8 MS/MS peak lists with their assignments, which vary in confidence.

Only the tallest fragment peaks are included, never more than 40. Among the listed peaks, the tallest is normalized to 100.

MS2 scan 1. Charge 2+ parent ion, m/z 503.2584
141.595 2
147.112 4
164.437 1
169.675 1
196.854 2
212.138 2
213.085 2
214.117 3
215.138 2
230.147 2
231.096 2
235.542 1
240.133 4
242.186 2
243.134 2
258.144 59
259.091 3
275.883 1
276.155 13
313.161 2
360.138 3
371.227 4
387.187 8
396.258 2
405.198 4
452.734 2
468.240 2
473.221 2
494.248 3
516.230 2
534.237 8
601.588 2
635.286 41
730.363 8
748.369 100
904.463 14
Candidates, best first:
1. TK(fo)LTEEEK, fairly confident, 90%
Calculated monoisotopic mass: 1004.5026 Da | Matched intensity: 92% | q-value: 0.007
Labelled peaks:
141.595 2 none
147.112 4 y1
164.437 1 none
169.675 1 none
196.854 2 none
212.138 2 none
213.085 2 internal TE-H2O
214.117 3 none
215.138 2 internal LT
230.147 2 a2
231.096 2 internal TE
235.542 1 none
240.133 4 b2-H2O
242.186 2 none
243.134 2 none
258.144 59 b2
259.091 3 internal EE
275.883 1 none
276.155 13 y2
313.161 2 none
360.138 3 internal TEE
371.227 4 b3
387.187 8 y3-H2O
396.258 2 none
405.198 4 y3
452.734 2 y7^2
468.240 2 none
473.221 2 internal LTEE
494.248 3 precursor-H2O^2
516.230 2 y4-H2O
534.237 8 y4
601.588 2 none
635.286 41 y5
730.363 8 b6
748.369 100 y6
904.463 14 y7

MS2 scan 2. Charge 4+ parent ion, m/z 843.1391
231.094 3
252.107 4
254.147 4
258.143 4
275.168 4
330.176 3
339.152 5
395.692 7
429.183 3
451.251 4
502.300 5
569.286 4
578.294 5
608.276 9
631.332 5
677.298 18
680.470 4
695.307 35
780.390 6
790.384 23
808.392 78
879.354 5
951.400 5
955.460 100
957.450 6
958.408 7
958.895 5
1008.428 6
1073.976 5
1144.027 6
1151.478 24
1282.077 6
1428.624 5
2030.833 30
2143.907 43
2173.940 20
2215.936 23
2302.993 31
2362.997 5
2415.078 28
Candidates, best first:
1. HNQVESIFLSAIDMYGHQFC(gsh)IENLQK, leaning, 80%
2. other, doubtful, 20%
Labelled peaks:
231.094 3 none
252.107 4 b2
254.147 4 none
258.143 4 y2-NH3
275.168 4 y2
330.176 3 none
339.152 5 b6-H2O^2
395.692 7 b7-H2O^2
429.183 3 none
451.251 4 none
502.300 5 y4
569.286 4 b10-H2O^2
578.294 5 b10^2
608.276 9 b5
631.332 5 y5
677.298 18 b6-H2O
680.470 4 none
695.307 35 b6
780.390 6 none
790.384 23 b7-H2O
808.392 78 b7
879.354 5 none
951.400 5 none
955.460 100 b8
957.450 6 none
958.408 7 y13^2
958.895 5 none
1008.428 6 none
1073.976 5 none
1144.027 6 none
1151.478 24 y17^2
1282.077 6 none
1428.624 5 none
2030.833 30 y14
2143.907 43 y15
2173.940 20 none
2215.936 23 none
2302.993 31 none
2362.997 5 none
2415.078 28 y18

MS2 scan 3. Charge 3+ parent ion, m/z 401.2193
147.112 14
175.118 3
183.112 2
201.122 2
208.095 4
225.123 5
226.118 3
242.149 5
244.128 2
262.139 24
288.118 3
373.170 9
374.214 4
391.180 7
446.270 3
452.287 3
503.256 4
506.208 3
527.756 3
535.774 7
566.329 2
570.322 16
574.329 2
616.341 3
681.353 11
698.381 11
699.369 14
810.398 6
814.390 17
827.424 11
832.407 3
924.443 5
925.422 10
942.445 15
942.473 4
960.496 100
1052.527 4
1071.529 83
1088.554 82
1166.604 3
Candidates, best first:
1. LQGK(me3)INDEDK, fairly confident, 85%
2. other, doubtful, 15%
Calculated monoisotopic mass: 1200.6350 Da | Matched intensity: 67%
Labelled peaks:
147.112 14 y1
175.118 3 none
183.112 2 none
201.122 2 none
208.095 4 none
225.123 5 b2-NH3
226.118 3 none
242.149 5 b2
244.128 2 y2-H2O
262.139 24 y2
288.118 3 none
373.170 9 y3-H2O
374.214 4 none
391.180 7 y3
446.270 3 none
452.287 3 b4-NH3
503.256 4 none
506.208 3 y4
527.756 3 none
535.774 7 y9-H2O^2
566.329 2 none
570.322 16 none
574.329 2 none
616.341 3 none
681.353 11 none
698.381 11 none
699.369 14 none
810.398 6 none
814.390 17 none
827.424 11 none
832.407 3 none
924.443 5 none
925.422 10 none
942.445 15 none
942.473 4 none
960.496 100 y8
1052.527 4 none
1071.529 83 y9-NH3
1088.554 82 y9
1166.604 3 none

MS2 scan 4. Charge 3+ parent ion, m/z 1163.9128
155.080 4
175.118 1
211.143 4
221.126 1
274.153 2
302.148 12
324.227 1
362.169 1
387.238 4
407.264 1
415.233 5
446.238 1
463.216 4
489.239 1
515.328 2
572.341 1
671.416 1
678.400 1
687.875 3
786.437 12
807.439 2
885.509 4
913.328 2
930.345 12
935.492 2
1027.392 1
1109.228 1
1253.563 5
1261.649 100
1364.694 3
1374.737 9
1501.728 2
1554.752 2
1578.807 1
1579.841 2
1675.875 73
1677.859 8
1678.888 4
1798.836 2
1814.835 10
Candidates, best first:
1. FC(cys)DAFNIPLITFVDVPGFLPGTAQEYGGIIR, doubtful, 35%
2. other, leaning, 65%
Labelled peaks:
155.080 4 internal PG
175.118 1 y1
211.143 4 internal IP
221.126 1 none
274.153 2 none
302.148 12 internal PGF
324.227 1 internal IPL
362.169 1 internal FVD
387.238 4 none
407.264 1 none
415.233 5 internal PGFL
446.238 1 internal AFNI
463.216 4 internal TFVD
489.239 1 none
515.328 2 y5
572.341 1 internal PLITF
671.416 1 none
678.400 1 y6
687.875 3 y13^2
786.437 12 none
807.439 2 y7
885.509 4 none
913.328 2 b7-NH3
930.345 12 b7
935.492 2 y8
1027.392 1 b8
1109.228 1 none
1253.563 5 b10
1261.649 100 y12
1364.694 3 none
1374.737 9 y13
1501.728 2 none
1554.752 2 none
1578.807 1 y15
1579.841 2 none
1675.875 73 y16
1677.859 8 none
1678.888 4 none
1798.836 2 none
1814.835 10 b15

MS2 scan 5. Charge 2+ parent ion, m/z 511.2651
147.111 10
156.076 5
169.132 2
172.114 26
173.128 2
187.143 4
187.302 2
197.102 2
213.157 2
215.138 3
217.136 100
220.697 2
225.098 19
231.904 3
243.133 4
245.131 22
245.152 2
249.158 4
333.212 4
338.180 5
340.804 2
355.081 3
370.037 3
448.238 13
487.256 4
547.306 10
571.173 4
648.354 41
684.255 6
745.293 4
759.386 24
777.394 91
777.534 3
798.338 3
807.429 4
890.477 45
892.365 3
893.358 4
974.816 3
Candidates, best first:
1. MLETVDSVK, confident, 99%
Calculated monoisotopic mass: 1020.5161 Da | Matched intensity: 74% | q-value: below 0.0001
Labelled peaks:
147.111 10 y1
156.076 5 none
169.132 2 none
172.114 26 none
173.128 2 none
187.143 4 none
187.302 2 none
197.102 2 none
213.157 2 none
215.138 3 internal LE-CO
217.136 100 a2
220.697 2 none
225.098 19 none
231.904 3 none
243.133 4 internal LE
245.131 22 b2
245.152 2 none
249.158 4 none
333.212 4 y3
338.180 5 none
340.804 2 none
355.081 3 none
370.037 3 none
448.238 13 y4
487.256 4 none
547.306 10 y5
571.173 4 none
648.354 41 y6
684.255 6 none
745.293 4 none
759.386 24 y7-H2O
777.394 91 y7
777.534 3 none
798.338 3 none
807.429 4 none
890.477 45 y8
892.365 3 none
893.358 4 none
974.816 3 none

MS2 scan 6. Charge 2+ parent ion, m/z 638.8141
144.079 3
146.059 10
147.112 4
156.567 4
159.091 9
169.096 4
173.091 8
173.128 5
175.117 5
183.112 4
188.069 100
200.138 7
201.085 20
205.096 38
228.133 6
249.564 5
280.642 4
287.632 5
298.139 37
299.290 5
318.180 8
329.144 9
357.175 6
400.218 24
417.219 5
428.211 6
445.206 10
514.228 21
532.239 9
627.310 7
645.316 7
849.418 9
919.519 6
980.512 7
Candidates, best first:
1. AEAGVPAEFSIW, fairly confident, 90%
Calculated monoisotopic mass: 1275.6136 Da | Matched intensity: 50% | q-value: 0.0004
Labelled peaks:
144.079 3 none
146.059 10 none
147.112 4 none
156.567 4 none
159.091 9 imm. W
169.096 4 none
173.091 8 a2
173.128 5 none
175.117 5 none
183.112 4 none
188.069 100 none
200.138 7 none
201.085 20 b2
205.096 38 y1
228.133 6 internal AGV
249.564 5 none
280.642 4 none
287.632 5 none
298.139 37 internal PAE
299.290 5 none
318.180 8 y2
329.144 9 b4
357.175 6 internal EAGV
400.218 24 a5
417.219 5 none
428.211 6 b5
445.206 10 internal PAEF
514.228 21 none
532.239 9 internal PAEFS
627.310 7 none
645.316 7 internal PAEFSI
849.418 9 y7
919.519 6 none
980.512 7 none

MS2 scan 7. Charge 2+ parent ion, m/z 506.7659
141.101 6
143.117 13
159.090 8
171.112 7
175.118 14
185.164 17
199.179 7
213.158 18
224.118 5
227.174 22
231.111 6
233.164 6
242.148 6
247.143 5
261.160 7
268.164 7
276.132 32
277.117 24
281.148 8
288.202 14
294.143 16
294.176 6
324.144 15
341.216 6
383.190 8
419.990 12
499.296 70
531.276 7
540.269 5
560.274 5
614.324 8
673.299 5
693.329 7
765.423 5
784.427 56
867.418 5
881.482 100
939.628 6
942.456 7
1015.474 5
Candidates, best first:
1. MPGLDPNLR, confident, 99%
Calculated monoisotopic mass: 1011.5172 Da | Matched intensity: 51% | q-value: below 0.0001
Labelled peaks:
141.101 6 none
143.117 13 internal GL-CO
159.090 8 none
171.112 7 internal GL
175.118 14 y1
185.164 17 none
199.179 7 none
213.158 18 none
224.118 5 none
227.174 22 none
231.111 6 none
233.164 6 none
242.148 6 none
247.143 5 none
261.160 7 none
268.164 7 internal PGL
276.132 32 none
277.117 24 none
281.148 8 none
288.202 14 y2
294.143 16 none
294.176 6 none
324.144 15 none
341.216 6 none
383.190 8 internal PGLD
419.990 12 none
499.296 70 y4
531.276 7 none
540.269 5 none
560.274 5 none
614.324 8 y5
673.299 5 none
693.329 7 none
765.423 5 none
784.427 56 y7
867.418 5 none
881.482 100 y8
939.628 6 none
942.456 7 none
1015.474 5 none

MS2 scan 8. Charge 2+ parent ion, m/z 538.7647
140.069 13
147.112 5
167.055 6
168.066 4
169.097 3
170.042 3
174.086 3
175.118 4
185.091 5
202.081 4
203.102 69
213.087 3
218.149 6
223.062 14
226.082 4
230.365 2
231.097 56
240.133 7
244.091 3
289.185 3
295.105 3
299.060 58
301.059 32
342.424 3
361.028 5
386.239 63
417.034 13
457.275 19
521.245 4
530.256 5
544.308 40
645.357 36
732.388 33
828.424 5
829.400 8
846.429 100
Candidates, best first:
1. TENSTSAPAAK, confident, 99%
Calculated monoisotopic mass: 1075.5146 Da | Matched intensity: 74% | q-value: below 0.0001
Labelled peaks:
140.069 13 none
147.112 5 y1
167.055 6 none
168.066 4 none
169.097 3 internal AP
170.042 3 none
174.086 3 internal NS-CO
175.118 4 none
185.091 5 none
202.081 4 internal NS
203.102 69 a2
213.087 3 b2-H2O
218.149 6 y2
223.062 14 none
226.082 4 internal EN-H2O
230.365 2 none
231.097 56 b2
240.133 7 internal APA
244.091 3 internal EN
289.185 3 y3
295.105 3 none
299.060 58 none
301.059 32 none
342.424 3 none
361.028 5 none
386.239 63 y4
417.034 13 none
457.275 19 y5
521.245 4 none
530.256 5 precursor-NH3^2
544.308 40 y6
645.357 36 y7
732.388 33 y8
828.424 5 y9-H2O
829.400 8 y9-NH3
846.429 100 y9

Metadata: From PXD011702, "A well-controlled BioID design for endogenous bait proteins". The sample originates from Homo sapiens. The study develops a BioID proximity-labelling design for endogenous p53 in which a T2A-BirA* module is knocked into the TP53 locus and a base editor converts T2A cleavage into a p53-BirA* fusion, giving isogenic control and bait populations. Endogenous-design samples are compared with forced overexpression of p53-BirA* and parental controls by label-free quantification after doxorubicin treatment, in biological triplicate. Digestion of the proteins employed trypsin. Instrument = Q Exactive. Fragments with a clear isotope pattern were recalculated as singly charged ions.